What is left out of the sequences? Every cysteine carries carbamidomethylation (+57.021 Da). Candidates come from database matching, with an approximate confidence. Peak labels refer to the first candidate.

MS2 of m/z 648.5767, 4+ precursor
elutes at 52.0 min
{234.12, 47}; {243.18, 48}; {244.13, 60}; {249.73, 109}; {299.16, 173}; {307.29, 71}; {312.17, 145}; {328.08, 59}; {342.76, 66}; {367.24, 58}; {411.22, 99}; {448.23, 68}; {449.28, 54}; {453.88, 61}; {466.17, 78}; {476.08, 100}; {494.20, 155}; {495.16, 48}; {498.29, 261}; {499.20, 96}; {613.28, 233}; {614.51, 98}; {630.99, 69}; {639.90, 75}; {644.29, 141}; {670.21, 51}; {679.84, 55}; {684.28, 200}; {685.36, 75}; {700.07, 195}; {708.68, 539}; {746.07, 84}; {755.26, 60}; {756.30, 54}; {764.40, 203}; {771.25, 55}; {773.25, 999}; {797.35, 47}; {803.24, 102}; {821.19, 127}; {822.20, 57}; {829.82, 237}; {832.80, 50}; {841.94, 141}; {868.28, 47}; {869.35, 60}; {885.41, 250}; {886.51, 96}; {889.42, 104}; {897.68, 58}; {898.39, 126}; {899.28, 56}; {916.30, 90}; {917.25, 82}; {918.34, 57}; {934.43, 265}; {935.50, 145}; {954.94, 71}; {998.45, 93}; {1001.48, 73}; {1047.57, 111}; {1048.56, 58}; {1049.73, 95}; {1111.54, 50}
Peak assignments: 773.25 is y13^2+; 708.68 is y12^2+; 934.43 is b8; 498.29 is y4; 829.82 is y14^2+; 613.28 is y5; 684.28 is y6; 700.07 is y18^3+ or y12-NH3^2+; 494.20 is b4; 935.50 is b8 M+1; 312.17 is y2; 644.29 is p-H2O^4+; 898.39 is b15^2+; 1047.57 is b9 or b18^2+; 249.73 is y4^2+; 889.42 is b15-NH3^2+ or b15-H2O^2+; 803.24 is b7-H2O; 411.22 is y3; 499.20 is y4 M+1; 1049.73 is y18^2+; 916.30 is b8-H2O; 746.07 is y19^3+; 466.17 is a4; 685.36 is y6 M+1; 307.29 is y5^2+; 342.76 is y6^2+; 244.13 is b2; 679.84 is y11^2+; 495.16 is b4 M+1; 797.35 is y7
Peptide call: ENLHPDDLIEGYRELLADSVHR, confident, 99%
Modified residues: none | Formula: C112H175N33O38 | Monoisotopic mass: 2590.2776 Da | Mass error: +0.0 ppm | Explained intensity: 65% | Bond coverage: 13 of 21

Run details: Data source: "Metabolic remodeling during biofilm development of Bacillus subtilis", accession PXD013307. This sample is of Bacillus subtilis subsp. subtilis NCIB 3610 = ATCC 6051 = DSM 10 origin. Time-resolved study of metabolic remodeling during pellicle biofilm development in Bacillus subtilis, combining metabolomics, transcriptomics and proteomics. Biofilm cells were sampled at time points from 8 to 32 hours of growth; these runs are proteomic analyses of late biofilm time points. Sample details: strain: NCIB 3610; material: pellicle biofilm cells; time: 32 h. The proteins underwent trypsin digestion. MS2 fragmentation method: HCD. The fragment scans are low resolution (about ±0.5 m/z).